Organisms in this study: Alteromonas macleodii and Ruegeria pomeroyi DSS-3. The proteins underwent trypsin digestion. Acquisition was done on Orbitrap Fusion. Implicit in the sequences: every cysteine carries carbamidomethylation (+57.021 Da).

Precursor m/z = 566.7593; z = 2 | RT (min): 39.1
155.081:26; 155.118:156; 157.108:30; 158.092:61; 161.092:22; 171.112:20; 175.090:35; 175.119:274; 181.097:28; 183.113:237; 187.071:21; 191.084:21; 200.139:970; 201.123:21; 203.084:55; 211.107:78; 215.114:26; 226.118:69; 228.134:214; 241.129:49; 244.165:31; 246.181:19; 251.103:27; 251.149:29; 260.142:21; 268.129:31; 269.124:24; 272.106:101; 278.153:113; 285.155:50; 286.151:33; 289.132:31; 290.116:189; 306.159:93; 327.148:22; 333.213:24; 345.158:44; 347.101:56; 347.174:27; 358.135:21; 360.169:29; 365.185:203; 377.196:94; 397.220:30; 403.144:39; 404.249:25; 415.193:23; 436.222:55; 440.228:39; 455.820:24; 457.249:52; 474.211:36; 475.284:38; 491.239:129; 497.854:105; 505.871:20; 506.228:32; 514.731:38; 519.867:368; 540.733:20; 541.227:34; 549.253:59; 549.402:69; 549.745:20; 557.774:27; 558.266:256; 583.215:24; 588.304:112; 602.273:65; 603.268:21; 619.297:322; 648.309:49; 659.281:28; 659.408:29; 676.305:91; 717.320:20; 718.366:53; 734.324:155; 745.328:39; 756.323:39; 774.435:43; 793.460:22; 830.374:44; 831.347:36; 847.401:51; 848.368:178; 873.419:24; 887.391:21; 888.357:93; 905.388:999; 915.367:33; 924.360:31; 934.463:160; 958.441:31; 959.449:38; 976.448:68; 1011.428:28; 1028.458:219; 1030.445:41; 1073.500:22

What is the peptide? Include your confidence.
NLGNDQNAMR [99%]

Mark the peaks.
y8 (905.388), a2 (200.139), y5 (619.297), y1 (175.119), b2 (228.134), y7 (848.368), y6 (734.324), y4 (491.239), y3 (377.196), y8-NH3 (888.357), y2 (306.159), b2-NH3 (211.107), y5-NH3 (602.273), y1-NH3 (158.092), internal AM (203.084), b3 (285.155), b7 (756.323), y7-NH3 (831.347), y4-NH3 (474.211), internal AM-CO (175.090), y2-NH3 (289.132), b3-NH3 (268.129), y1-H2O (157.108), y3-NH3 (360.169), internal NDQ (358.135), internal LG (171.112)
Likely also present: REEGGFPGAGR/2 at m/z 566.78, with b2 (286.151), b3 (415.193), y5 (457.249), b6 (676.305), y8 (718.366), b8 (830.374), y9 (847.401), b10 (958.441), y10 (976.448)